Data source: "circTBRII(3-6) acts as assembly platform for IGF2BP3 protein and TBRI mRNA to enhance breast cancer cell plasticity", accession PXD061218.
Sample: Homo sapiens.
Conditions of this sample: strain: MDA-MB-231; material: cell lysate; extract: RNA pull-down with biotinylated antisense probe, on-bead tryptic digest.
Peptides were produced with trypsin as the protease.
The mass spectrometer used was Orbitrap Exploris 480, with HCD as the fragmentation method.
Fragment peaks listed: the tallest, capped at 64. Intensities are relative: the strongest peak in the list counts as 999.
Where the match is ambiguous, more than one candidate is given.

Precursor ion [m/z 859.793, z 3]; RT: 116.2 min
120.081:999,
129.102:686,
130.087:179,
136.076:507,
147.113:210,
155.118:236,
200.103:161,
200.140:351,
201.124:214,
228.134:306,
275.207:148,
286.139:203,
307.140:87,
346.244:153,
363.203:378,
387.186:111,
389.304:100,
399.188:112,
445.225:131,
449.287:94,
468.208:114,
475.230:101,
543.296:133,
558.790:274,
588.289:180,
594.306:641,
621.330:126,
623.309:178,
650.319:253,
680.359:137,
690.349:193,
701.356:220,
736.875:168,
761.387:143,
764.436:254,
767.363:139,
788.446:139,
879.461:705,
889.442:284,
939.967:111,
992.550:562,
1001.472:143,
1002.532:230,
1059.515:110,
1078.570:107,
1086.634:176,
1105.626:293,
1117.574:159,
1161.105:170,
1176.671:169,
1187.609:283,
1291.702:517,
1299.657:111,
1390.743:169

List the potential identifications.
KYAPTEAQLNAVDALIDSMSLAKK
Estimated probability: 0.99

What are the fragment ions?
129.102 is y1-H2O, 130.087 is y1-NH3, 136.076 is imm(Y), 147.113 is y1, 200.103 is internal AQ, 200.140 is internal AK, 201.124 is internal SL, 228.134 is internal LN, 275.207 is y2, 286.139 is internal AVD, 346.244 is y3, 363.203 is b3, 399.188 is internal APTE, 445.225 is b8 2+, 543.296 is b5-H2O, 558.790 is b10 2+, 594.306 is b11 2+, 690.349 is b6, 701.356 is b13 2+, 736.875 is b14 2+, 761.387 is b7, 764.436 is y7, 879.461 is y8, 889.442 is b8, 992.550 is y9, 1002.532 is b9, 1105.626 is y10, 1176.671 is y11, 1187.609 is b11, 1291.702 is y12, 1390.743 is y13